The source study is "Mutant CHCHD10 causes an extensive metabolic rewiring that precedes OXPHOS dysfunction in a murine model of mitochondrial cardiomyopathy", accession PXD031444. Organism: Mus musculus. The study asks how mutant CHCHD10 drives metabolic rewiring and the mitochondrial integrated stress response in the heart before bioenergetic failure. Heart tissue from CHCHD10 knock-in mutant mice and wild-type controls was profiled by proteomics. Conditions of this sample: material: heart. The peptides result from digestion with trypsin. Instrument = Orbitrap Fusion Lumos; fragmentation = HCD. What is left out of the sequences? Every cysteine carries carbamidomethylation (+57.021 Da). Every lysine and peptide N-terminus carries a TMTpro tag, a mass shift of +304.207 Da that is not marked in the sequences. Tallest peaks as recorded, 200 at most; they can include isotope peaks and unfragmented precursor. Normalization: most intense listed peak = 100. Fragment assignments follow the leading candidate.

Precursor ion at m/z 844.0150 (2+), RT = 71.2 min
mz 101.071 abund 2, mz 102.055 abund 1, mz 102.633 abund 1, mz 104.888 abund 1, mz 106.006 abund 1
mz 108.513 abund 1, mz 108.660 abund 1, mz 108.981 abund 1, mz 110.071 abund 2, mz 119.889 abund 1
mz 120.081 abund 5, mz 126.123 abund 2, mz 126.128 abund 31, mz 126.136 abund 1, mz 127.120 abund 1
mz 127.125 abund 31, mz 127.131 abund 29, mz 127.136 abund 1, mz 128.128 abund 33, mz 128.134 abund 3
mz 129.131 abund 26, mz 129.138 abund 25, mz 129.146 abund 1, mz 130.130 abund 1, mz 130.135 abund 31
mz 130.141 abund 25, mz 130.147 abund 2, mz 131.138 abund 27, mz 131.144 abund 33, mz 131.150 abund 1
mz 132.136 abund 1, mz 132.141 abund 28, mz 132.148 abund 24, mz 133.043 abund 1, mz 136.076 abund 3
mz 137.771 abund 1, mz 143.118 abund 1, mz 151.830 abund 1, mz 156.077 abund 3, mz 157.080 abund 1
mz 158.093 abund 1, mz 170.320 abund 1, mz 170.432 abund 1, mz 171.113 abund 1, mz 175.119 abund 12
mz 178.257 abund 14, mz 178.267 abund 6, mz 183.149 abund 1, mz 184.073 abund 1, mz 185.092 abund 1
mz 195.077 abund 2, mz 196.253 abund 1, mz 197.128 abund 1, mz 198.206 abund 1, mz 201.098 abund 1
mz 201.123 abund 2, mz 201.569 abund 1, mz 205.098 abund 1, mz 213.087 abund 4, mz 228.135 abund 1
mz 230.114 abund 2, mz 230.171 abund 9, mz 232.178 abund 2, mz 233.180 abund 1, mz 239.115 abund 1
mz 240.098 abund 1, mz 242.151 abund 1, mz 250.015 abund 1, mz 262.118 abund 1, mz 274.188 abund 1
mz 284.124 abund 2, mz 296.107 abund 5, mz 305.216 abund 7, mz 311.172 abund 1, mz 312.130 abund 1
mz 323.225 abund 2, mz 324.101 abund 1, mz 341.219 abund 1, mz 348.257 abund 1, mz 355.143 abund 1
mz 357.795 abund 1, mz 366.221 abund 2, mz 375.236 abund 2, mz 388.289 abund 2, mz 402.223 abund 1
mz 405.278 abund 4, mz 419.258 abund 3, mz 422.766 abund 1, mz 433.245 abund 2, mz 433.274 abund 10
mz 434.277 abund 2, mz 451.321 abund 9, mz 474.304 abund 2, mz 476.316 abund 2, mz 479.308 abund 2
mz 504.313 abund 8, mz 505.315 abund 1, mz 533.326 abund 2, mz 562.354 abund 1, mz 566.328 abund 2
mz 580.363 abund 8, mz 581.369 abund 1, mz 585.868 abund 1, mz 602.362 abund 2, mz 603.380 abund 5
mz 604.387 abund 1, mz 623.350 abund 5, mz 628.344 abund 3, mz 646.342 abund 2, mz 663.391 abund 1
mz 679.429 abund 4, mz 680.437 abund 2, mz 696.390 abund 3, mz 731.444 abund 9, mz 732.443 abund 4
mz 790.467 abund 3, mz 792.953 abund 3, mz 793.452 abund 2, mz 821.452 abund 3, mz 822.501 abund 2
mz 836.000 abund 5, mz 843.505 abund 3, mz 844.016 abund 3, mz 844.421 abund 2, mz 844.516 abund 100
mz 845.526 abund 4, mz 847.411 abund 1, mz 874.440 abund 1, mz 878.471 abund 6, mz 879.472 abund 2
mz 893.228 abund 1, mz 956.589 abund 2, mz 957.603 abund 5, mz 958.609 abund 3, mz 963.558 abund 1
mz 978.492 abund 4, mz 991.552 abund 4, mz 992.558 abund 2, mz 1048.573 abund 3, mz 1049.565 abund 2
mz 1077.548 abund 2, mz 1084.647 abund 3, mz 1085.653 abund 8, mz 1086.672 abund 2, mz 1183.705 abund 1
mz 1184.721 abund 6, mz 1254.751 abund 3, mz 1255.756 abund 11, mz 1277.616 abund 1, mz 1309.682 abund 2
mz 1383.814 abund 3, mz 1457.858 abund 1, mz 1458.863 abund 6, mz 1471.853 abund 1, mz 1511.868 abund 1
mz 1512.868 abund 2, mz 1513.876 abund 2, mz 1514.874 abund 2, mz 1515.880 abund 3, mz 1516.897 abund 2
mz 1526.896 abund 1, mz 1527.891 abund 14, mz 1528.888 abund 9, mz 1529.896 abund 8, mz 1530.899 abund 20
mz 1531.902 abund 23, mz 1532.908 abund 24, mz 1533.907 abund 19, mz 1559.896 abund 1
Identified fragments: {"101.07": "imm. Q", "126.12": "reporter ion", "126.13": "reporter ion", "126.14": "reporter ion", "127.12": "reporter ion", "127.13": "reporter ion", "127.13": "reporter ion", "127.14": "reporter ion", "128.13": "reporter ion", "128.13": "reporter ion", "129.13": "reporter ion", "129.14": "reporter ion", "129.15": "reporter ion", "130.13": "reporter ion", "130.14": "reporter ion", "130.14": "reporter ion", "130.15": "reporter ion", "131.14": "reporter ion", "131.14": "reporter ion", "131.15": "reporter ion", "132.14": "reporter ion", "132.14": "reporter ion", "132.15": "reporter ion", "158.09": "y1-NH3", "175.12": "y1", "274.19": "y2", "305.22": "cleaved tag", "341.22": "int VQI", "375.24": "y3", "405.28": "a1", "433.27": "b1", "434.28": "b1 13C", "474.30": "y4", "476.32": "a2", "504.31": "b2", "505.32": "b2 13C", "602.36": "y5", "603.38": "b3", "604.39": "b3 13C", "731.44": "b4", "732.44": "b4 13C", "844.02": "prec++", "956.59": "y8", "957.60": "b6", "958.61": "b6 13C", "1084.65": "y9", "1254.75": "y11"}
Peptide call: QAVQILQQVTVR
Match confidence: 0.99
Lower-ranked matches: none
Bond coverage: 10 of 11
From protein: Endophilin-A1 (Sh3gl2, Q62420)
Protein positions: 228-239
Taxon: Mus musculus
Neutral mass: 1686.015 Da